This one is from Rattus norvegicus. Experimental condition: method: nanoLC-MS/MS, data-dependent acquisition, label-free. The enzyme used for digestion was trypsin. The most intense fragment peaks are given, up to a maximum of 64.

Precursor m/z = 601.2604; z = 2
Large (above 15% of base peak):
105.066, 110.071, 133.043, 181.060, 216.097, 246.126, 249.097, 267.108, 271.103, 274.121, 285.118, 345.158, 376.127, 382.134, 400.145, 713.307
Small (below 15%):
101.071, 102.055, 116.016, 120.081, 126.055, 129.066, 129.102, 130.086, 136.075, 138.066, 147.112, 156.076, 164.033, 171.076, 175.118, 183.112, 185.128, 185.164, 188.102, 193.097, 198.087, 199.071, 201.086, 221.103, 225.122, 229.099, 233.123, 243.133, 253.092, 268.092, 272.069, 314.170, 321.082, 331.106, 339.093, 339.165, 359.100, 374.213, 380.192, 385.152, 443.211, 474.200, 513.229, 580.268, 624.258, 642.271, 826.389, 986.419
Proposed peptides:
1. SQC[Carbamidomethyl]LAEIEHD, 99%
Mods: carbamidomethylation on C3; Molecular formula: C48H76N14O20S; Error: -1.5 ppm; Share of listed intensity explained: 66%; Backbone bonds with an ion: 7 of 9; Measured neutral mass: 1200.506 Da; Specificity: one end was not made by the enzyme; Order taken from the database: S1-Q2, H9-D10
Annotated peaks: 101.071 [imm(Q)], 102.055 [imm(E)], 110.071 [imm(H)], 133.043 [imm(C(cam))], 185.128 [LA internal], 188.102 [a2], 198.087 [b2-H2O], 199.071 [b2-NH3], 201.086 [AE internal], 216.097 [b2], 225.122 [EI-H2O internal], 243.133 [EI internal], 246.126 [C[Carbamidomethyl]L-CO internal], 249.097 [EH-H2O internal], 253.092 [y2-H2O], 267.108 [EH internal], 271.103 [y2], 274.121 [C[Carbamidomethyl]L internal], 314.170 [LAE internal], 345.158 [C[Carbamidomethyl]LA internal], 359.100 [b3-NH3], 376.127 [b3], 380.192 [IEH internal], 382.134 [y3-H2O], 400.145 [y3], 443.211 [AEIE internal], 474.200 [C[Carbamidomethyl]LAE internal], 513.229 [y4], 624.258 [y5-H2O], 642.271 [y5], 713.307 [y6], 826.389 [y7], 986.419 [y8]